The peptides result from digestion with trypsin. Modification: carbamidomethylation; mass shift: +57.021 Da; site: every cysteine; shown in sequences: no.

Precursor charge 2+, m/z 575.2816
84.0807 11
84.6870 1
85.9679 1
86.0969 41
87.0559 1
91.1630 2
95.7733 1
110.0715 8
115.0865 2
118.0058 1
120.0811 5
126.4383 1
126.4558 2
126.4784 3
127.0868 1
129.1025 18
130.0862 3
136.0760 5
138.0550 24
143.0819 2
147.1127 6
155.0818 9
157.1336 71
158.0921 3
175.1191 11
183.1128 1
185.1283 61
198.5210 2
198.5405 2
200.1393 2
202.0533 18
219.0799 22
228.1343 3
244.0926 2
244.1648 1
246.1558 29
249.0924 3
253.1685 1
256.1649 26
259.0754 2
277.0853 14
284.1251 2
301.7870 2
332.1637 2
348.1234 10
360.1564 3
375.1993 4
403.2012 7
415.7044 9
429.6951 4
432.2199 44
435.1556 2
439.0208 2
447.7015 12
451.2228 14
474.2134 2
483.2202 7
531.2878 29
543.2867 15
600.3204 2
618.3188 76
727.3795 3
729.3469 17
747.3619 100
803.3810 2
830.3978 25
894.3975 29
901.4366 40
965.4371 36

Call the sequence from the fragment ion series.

The 2+ precursor at m/z 575.2816 corresponds to a neutral mass of 1148.549 Da.

y series, C-terminal end first, starting from the mass of water plus a proton (19.018):
y1 175.1191: +156.1013 = R
y2 246.1558: +71.0367 = A
y3 375.1993: +129.0435 = E
y4 432.2199: +57.0206 = G
y5 531.2878: +99.0679 = V
y6 618.3188: +87.0310 = S
y7 747.3619: +129.0431 = E
y8 894.3975: +147.0356 = M(+15.99)
y9 965.4371: +71.0396 = A
Intact peptide (MH+) less the final y ion: 184.12 = a gap that fits A + L/I (order open)

b series from the N-terminal end, starting value H+ (1.007):
b2 185.1283: +184.1210 = a gap that fits A + L/I (order open)
b3 256.1649: +71.0366 = A
b4 403.2012: +147.0363 = M(+15.99)

Result: [184.1210 Da]AM(+15.99)ESVGEAR, incomplete where a mass is shown.

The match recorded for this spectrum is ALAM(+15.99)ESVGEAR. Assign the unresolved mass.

Gap 184.1210 -> AL (184.121)
Its calculated mass is 1148.550 Da, and the precursor gives 1148.549.

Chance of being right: 99%
Fragment annotation:
- L/I immonium, 86.0969
- a2, 157.1336
- y1-NH3, 158.0921
- y1, 175.1191
- b2, 185.1283
- int AM(+15.99), 219.0799
- y2, 246.1558
- int M(+15.99)E-CO, 249.0924
- b3, 256.1649
- int M(+15.99)E-H2O, 259.0754
- int M(+15.99)E, 277.0853
- int LAM(+15.99), 332.1637
- int AM(+15.99)E, 348.1234
- y3, 375.1993
- b4, 403.2012
- y8-CH4SO(2+), 415.7044
- y4, 432.2199
- int AM(+15.99)ES, 435.1556
- y8(2+), 447.7015
- y9-CH4SO(2+), 451.2228
- y9-H2O(2+), 474.2134
- y9(2+), 483.2202
- y5, 531.2878
- y6, 618.3188
- y7-H2O, 729.3469
- y7, 747.3619
- y8-CH4SO, 830.3978
- y8, 894.3975
- y9-CH4SO, 901.4366
- y9, 965.4371